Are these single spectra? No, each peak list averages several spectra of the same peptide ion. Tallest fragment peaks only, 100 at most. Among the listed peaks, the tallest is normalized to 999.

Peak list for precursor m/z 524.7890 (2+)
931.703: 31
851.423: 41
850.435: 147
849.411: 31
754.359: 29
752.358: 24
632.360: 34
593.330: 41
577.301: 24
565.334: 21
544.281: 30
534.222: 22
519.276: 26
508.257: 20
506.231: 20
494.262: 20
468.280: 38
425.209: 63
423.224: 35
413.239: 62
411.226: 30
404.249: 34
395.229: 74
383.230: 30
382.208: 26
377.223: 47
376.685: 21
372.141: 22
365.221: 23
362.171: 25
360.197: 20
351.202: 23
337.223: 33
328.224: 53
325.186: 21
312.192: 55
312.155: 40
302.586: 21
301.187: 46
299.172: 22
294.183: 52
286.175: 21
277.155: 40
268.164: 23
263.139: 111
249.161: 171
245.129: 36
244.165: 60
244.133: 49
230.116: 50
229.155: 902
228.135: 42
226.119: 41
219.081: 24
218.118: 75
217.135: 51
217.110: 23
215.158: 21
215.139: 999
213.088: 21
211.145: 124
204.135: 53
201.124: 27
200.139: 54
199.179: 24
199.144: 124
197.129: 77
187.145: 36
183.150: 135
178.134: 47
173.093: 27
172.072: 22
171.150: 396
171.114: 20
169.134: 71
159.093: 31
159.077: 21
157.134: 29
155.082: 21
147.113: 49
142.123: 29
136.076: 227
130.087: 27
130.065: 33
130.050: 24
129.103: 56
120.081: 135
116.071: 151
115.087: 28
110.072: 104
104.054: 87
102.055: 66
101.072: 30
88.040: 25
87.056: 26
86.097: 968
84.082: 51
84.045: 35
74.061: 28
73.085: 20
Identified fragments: 84.082: imm K-17, 86.097: imm L/I, 88.040: imm D, 104.054: imm M, 129.103: y1-18, 130.087: y1-17, 147.113: y1, 171.150: a2, 199.144: b2, 204.135: y2, 268.164: b3-18, 286.175: b3, 382.208: y7^2, 404.249: y4, 519.276: y5, 632.360: y6, 850.435: y8
Sequence: VVSMLDSLGK
Certainty: 0.99
Other candidates: none found
Modified residues: none; Molecular formula: C45H81N11O15S; Theoretical neutral mass: 1047.5634 Da; Share of listed intensity explained: 28%; Bonds covered: 7 of 9; Source protein: Cytosol non-specific dipeptidase (pepD, P15288); Residues the ladder does not order: S7-L8

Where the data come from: The sample was prepared from Escherichia coli. Peptides were fragmented with HCD.